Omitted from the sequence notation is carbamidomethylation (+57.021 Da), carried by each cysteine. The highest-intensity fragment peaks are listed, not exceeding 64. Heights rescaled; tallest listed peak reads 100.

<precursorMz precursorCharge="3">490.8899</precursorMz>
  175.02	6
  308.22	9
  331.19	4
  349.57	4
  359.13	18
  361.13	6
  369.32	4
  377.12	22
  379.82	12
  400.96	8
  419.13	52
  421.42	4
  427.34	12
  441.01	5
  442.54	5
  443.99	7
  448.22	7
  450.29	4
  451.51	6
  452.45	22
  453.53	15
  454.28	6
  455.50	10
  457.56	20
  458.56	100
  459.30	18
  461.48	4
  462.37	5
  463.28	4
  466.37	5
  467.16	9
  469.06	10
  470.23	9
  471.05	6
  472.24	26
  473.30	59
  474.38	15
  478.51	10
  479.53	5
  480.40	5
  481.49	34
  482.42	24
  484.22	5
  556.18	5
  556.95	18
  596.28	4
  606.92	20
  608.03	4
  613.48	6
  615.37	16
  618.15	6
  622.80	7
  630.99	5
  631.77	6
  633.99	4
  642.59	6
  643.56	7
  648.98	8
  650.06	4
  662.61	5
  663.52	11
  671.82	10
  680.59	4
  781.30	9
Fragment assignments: 458.56 prec-98(3+), 459.30 a5, 359.13 b4, 556.95 y9(2+), 615.37 y5, 379.82 b8-98(2+), 427.34 y7(2+), 308.22 y5(2+), 648.98 y11(2+), 613.48 y10(2+), 618.15 b6, 175.02 b2
Suggested sequence: SSAIQMGT[Phospho]PELEK
Confidence: near certain
Modified residues: phosphorylation on T8; Elemental formula: C58H100N15O25PS; Monoisotopic mass: 1469.6473 Da; Share of listed intensity explained: 29%; Protein match: A-kinase anchor protein 5 (Akap5, D3YVF0); Protein's organism: Mus musculus

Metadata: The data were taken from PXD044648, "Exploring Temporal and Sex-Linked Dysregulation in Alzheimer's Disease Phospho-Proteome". Source organism: Mus musculus. Protein cleavage by trypsin. MS/MS on LTQ Orbitrap Elite, fragmentation by CID. The fragment scans are low resolution (about ±0.5 m/z).